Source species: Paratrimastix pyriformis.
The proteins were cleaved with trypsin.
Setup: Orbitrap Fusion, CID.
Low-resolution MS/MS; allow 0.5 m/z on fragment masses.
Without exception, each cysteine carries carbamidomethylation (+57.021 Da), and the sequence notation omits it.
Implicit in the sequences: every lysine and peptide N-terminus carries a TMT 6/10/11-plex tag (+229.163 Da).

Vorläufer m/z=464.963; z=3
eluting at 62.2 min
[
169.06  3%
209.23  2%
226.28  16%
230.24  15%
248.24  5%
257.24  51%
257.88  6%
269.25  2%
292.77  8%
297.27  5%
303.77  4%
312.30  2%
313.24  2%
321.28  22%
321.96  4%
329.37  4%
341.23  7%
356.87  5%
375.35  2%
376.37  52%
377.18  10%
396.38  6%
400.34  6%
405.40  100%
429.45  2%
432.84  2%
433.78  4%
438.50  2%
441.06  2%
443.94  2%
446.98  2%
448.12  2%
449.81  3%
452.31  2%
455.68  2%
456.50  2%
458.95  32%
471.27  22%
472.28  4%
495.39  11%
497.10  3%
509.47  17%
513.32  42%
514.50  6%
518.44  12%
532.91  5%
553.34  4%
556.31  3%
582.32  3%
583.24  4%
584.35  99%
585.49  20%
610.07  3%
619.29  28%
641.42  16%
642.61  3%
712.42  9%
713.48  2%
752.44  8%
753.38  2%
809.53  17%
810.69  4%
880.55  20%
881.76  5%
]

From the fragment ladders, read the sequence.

Precursor m/z = 464.963, charge = 3+, neutral mass = 1391.867 Da.

Starting from water plus a proton (19.018), the y series reads from the C-terminus:
y1 376.37: +357.35 = K(+229.16)
y2 513.32: +136.95 = H
y? 641.42: +128.10 = a gap that may be Q, or A + G (this step gives no order)
y? 712.42: +71.00 = A
Difference between MH+ and the last y ion: 680.45 = residues left unassigned

From a start of one proton (1.007), the b ions read from the N-terminal end:
b1 329.37: +328.36 = V with the terminal +229.16
b2 400.34: +70.97 = A
b3 471.27: +70.93 = A
b? 752.44: +281.17 = residues left unassigned
b? 880.55: +128.11 = a gap that may be Q, or A + G (this step gives no order)
What remains between the final b ion and the whole peptide (MH+, less water)? 494.31 = a gap that may be H + K(+229.16) (this step gives no order)

b 471.27 plus y 712.42 differs from the neutral mass plus two protons by 210.19 = a gap that may be L/I + P (this step gives no order)

These singly charged ions give only part of the sequence: VAA[210.19 Da]A[128.11 Da]HK.

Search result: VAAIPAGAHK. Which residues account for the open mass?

- IP: calculated 210.137, observed 210.19
- GA: calculated 128.059, observed 128.11
Calculated mass 1391.865 Da; observed 1391.867 Da.

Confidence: 0.99
Identified fragments: y2²⁺ (257.24), y3²⁺ or b4²⁺ (292.77), y4²⁺ (321.28), b1 (329.37), b5²⁺ (341.23), y5²⁺ (356.87), y1 (376.37), y1 M+1 (377.18), b2 (400.34), y6²⁺ or b7²⁺ (405.40), parent-H2O³⁺ (458.95), b3 (471.27), b3 M+1 (472.28), y2-H2O (495.39), b9²⁺ (509.47), y2 (513.32), y2 M+1 (514.50), y9²⁺ (532.91), y3 or b4 (584.35), y4 (641.42), y4 M+1 (642.61), y5 (712.42), y5 M+1 (713.48), b6 (752.44), b6 M+1 (753.38), b7 or y6 (809.53), b8 (880.55)